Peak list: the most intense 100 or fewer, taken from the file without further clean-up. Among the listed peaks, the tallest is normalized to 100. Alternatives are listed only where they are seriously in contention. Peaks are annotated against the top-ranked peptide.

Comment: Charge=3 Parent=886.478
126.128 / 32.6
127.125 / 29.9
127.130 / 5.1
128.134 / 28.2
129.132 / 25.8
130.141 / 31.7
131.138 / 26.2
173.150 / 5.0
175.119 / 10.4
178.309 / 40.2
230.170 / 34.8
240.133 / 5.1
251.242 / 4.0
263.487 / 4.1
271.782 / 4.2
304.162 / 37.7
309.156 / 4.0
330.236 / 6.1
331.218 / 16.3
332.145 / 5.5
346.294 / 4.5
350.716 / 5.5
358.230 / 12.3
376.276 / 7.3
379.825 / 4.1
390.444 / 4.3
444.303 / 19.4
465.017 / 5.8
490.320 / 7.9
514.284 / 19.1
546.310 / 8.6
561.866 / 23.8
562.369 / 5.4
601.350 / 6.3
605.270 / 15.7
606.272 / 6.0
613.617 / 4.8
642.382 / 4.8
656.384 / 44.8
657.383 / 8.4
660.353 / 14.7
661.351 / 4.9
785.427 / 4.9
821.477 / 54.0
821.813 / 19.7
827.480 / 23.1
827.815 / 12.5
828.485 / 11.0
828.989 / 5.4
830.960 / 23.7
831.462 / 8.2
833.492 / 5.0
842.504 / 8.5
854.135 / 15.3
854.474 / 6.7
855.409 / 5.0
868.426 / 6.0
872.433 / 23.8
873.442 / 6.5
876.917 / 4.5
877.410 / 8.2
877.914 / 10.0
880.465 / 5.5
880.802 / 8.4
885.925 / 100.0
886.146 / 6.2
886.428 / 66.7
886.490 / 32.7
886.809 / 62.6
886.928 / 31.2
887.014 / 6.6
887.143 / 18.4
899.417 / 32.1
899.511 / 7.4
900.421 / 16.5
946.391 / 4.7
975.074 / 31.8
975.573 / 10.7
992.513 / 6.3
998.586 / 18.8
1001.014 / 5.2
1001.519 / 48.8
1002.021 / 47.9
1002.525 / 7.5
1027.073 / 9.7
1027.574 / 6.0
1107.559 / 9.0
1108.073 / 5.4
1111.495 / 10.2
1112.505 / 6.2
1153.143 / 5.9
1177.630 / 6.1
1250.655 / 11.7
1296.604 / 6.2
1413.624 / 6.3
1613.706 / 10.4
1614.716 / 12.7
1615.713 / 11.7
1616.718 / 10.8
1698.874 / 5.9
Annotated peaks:
- y1, 175.119
- y2, 304.162
- y4, 605.270
- y7, 946.391
- y9++, 830.960
- y12++, 1001.519
- y14++, 1107.559
- b1, 331.218
- b2, 444.303
- b4, 656.384
- b12++, 1027.073
- b14++, 1177.630
- y12-H2O++, 992.513
- precursor-H2O+++, 880.465
- cleaved tag, 230.170
- reporter, 126.128
- reporter, 127.125
- reporter, 127.130
- reporter, 128.134
- reporter, 129.132
- reporter, 130.141
- reporter, 131.138
- y4 iso1, 606.272
- b4 iso1, 657.383
- y9++ iso1, 831.462
- precursor-H2O+++ iso1, 880.802
- y12++ iso1, 1002.021
- y12++ iso2, 1002.525
- b12++ iso1, 1027.574
Proposed sequence: (+229.16)-TIPDPEDK(+229.16)K(+229.16)PEDWDER
Est. probability: 0.98
Matched intensity: 36%; Cleavages seen: 8 of 15; Neutral mass: 2656.412 Da
Probable co-eluting peptide: (+229.16)-QSTNPDFYNWNR (2+), giving b3 546.310, b4 660.353, b6 872.433, y6 899.417, y8 1111.495, b9 1296.604, y11 1413.624

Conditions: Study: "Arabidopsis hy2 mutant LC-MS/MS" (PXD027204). The sample analysed here came from Arabidopsis thaliana. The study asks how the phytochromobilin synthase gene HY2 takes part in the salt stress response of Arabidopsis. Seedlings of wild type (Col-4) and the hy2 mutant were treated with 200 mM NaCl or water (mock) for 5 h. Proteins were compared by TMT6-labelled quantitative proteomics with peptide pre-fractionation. The sample: strain: Col-4; material: seedlings; genotype: wild type; medium: half-strength Murashige and Skoog, 1% sucrose, agar; fraction: 5. Proteins were cut into peptides with trypsin. MS/MS on Orbitrap Fusion Lumos, fragmentation by HCD.